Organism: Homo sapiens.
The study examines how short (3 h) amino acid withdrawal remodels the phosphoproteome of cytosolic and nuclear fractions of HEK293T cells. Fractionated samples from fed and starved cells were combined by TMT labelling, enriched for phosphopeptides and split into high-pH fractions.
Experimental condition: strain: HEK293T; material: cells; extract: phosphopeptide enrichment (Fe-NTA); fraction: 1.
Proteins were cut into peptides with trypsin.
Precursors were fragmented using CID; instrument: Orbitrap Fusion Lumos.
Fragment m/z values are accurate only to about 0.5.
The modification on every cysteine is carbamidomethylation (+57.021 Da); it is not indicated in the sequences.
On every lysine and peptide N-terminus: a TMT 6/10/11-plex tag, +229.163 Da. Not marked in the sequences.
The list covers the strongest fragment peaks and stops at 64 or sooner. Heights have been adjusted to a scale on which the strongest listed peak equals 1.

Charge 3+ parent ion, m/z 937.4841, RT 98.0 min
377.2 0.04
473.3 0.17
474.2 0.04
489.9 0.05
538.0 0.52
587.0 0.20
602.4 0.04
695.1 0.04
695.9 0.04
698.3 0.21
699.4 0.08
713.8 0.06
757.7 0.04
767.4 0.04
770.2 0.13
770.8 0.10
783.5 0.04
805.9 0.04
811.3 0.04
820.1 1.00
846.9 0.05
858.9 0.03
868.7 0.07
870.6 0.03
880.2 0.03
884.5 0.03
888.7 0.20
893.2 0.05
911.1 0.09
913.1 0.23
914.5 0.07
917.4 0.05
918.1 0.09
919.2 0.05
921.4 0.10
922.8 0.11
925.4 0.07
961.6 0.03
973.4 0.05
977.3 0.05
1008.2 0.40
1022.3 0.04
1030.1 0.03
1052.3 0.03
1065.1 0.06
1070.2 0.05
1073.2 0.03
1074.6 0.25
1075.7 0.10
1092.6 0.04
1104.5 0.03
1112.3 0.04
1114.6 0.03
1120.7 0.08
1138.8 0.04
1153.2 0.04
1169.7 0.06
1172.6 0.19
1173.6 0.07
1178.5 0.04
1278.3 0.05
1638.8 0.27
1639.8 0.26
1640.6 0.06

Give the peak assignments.
m/z 473.3: y(2)
m/z 698.3: y(4)
m/z 1172.6: y(8)
m/z 587.0: y(8)^2
m/z 1052.3: y(16)^2
m/z 713.8: b(10)^2
m/z 770.2: b(11)^2
m/z 1638.8: b(12)
m/z 820.1: b(12)^2
m/z 767.4: y(5)-98
m/z 1074.6: y(8)-98
m/z 1112.3: y(18)-98^2
m/z 1008.2: b(16)-98^2
m/z 1120.7: b(18)-98^2
m/z 538.0: y(8)-98^2 or b(7)^2
m/z 474.2: y(2) iso1
m/z 699.4: y(4) iso1
m/z 1639.8: b(12) iso1

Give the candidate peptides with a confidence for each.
{"MESMNRPYTSLVPPLS[+79.9663]PQPK": "very high, 99%"}

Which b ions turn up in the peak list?
b10, b11 and b12.